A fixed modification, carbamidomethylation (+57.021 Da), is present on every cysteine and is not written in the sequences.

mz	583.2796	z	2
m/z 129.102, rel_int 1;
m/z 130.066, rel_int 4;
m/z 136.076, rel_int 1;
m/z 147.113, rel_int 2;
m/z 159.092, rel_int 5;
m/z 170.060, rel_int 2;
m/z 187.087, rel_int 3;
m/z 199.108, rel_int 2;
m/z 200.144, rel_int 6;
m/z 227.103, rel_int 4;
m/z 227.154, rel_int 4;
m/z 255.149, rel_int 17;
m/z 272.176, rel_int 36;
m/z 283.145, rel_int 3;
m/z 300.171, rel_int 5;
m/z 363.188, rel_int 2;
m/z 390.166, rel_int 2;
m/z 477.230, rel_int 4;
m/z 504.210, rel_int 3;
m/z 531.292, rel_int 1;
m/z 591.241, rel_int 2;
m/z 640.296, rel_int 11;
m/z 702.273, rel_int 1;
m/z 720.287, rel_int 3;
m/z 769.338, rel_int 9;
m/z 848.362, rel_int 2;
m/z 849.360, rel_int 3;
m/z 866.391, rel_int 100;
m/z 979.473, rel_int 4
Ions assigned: 147.113 [y1 +K], 363.188 [y3 +SE], 477.230 [y4 +N], 640.296 [y5 +Y], 769.338 [y6 +E], 866.391 [y7 +P], 979.473 [y8 +L], 300.171 [b2 +WL], 129.102 [y1-H2O], 849.360 [y7-NH3], 272.176 [a2], 199.108 [internal PE-CO], 227.103 [internal PE], 390.166 [internal PEY], 504.210 [internal PEYN], 591.241 [internal PEYNS], 720.287 [internal PEYNSE], 136.076 [Imm-Y], 159.092 [Imm-W]
Matches:
  WLPEYNSEK (prob. 0.99)
Formula: C54H76N12O17; Monoisotopic mass: 1164.5451 Da; Mass error: -0.4 ppm; Matched intensity: 82%; Cleavages seen: 7 of 8; Measured neutral mass: 1164.545 Da

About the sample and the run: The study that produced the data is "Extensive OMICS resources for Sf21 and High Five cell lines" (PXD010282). The study's record names Spodoptera frugiperda and Trichoplusia ni. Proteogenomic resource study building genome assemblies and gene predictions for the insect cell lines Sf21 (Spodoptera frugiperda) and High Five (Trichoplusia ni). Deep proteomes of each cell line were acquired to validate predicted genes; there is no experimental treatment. The proteins underwent trypsin digestion. Peaks come from MaxQuant's processed lists, in which most multiply charged fragments are given as 1+.